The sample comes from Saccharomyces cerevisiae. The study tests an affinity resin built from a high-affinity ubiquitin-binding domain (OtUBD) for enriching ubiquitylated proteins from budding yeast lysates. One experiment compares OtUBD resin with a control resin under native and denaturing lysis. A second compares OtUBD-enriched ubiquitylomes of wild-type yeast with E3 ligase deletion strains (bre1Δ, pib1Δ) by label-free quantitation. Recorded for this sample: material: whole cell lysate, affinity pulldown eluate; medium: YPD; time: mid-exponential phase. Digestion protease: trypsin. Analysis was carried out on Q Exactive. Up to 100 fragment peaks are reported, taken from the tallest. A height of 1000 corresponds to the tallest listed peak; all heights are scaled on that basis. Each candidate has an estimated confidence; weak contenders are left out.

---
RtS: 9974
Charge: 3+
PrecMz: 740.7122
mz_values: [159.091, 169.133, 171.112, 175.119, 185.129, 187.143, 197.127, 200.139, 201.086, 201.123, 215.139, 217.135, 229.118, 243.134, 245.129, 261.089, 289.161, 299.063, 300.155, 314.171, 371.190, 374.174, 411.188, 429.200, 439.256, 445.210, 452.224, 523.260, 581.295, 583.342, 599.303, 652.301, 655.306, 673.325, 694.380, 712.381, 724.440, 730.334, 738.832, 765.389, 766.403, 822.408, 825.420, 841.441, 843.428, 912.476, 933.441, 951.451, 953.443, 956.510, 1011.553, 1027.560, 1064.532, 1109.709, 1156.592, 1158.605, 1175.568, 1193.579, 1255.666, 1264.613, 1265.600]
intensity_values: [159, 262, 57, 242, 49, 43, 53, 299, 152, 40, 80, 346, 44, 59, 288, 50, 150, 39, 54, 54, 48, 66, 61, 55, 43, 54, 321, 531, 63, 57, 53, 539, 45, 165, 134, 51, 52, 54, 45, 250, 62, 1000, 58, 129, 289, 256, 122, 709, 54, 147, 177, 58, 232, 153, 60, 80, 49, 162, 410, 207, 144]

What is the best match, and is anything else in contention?
LMEALDLGIAEIEGLEAYNR
Probability: 0.99

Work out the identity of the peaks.
171.112 = int(LG), 175.119 = y1, 185.129 = int(AL), 201.086 = int(EA), 201.123 = int(LD-CO), 215.139 = int(EI-CO), 217.135 = a2, 229.118 = int(LD), 243.134 = int(EI), 245.129 = b2, 261.089 = int(ME), 289.161 = y2, 300.155 = int(ALD), 314.171 = int(EAL), 371.190 = int(GIAE), 374.174 = b3, 429.200 = int(EALD), 445.210 = b4, 452.224 = y3, 523.260 = y4, 652.301 = y5, 655.306 = b6-H2O, 673.325 = b6, 765.389 = y6, 822.408 = y7, 825.420 = b8-H2O, 843.428 = b8, 933.441 = y8-H2O, 951.451 = y8, 956.510 = b9, 1064.532 = y9, 1156.592 = b11, 1175.568 = y10-H2O, 1193.579 = y10, 1264.613 = y11

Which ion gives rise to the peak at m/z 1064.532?
The ion y9 gives the peak at m/z 1064.532; it corresponds to the last 9 residues (IEGLEAYNR), charge 1+.

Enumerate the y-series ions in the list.
y1, y2, y3, y4, y5, y6, y7, y8, y9, y10 and y11.